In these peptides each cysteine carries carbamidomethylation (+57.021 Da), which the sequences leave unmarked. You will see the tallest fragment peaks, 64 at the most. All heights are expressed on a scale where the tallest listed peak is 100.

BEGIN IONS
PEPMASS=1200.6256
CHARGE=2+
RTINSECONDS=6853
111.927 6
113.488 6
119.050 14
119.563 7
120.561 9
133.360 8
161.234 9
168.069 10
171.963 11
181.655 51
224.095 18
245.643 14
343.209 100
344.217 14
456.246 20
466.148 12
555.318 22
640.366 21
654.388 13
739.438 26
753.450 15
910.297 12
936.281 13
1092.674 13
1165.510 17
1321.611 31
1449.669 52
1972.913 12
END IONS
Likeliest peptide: VVGDLALALVGAGVSADEFASDPAR [90%]
Modified residues: none; Chemical formula: C105H170N28O36; Calculated mass: 2399.2333 Da; Explained intensity: 44%; Bond coverage: 6 of 24; From protein: Pyruvate carboxylase (pca, I6YEU0); Residues: 872-896; Order not fixed by the main ion series: V1-A6, L7-A8, L9-V10, G11-A12, G13-V14, S15-D22, P23-R25
Marked peaks: 343.209: y3 | 555.318: b6 | 739.438: b8 | 1165.510: y11 | 1321.611: y13 | 1449.669: y15

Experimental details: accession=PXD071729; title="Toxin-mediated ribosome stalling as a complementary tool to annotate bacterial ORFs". The sample is from Mycobacterium tuberculosis H37Rv. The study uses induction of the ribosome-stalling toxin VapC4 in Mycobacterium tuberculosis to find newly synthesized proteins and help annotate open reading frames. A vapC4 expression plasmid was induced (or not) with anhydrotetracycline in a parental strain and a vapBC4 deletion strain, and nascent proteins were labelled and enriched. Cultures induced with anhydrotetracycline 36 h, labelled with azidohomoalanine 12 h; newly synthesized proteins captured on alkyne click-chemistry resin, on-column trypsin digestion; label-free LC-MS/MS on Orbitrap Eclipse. Enzyme used for proteolysis: trypsin. Instrument used: Orbitrap Eclipse.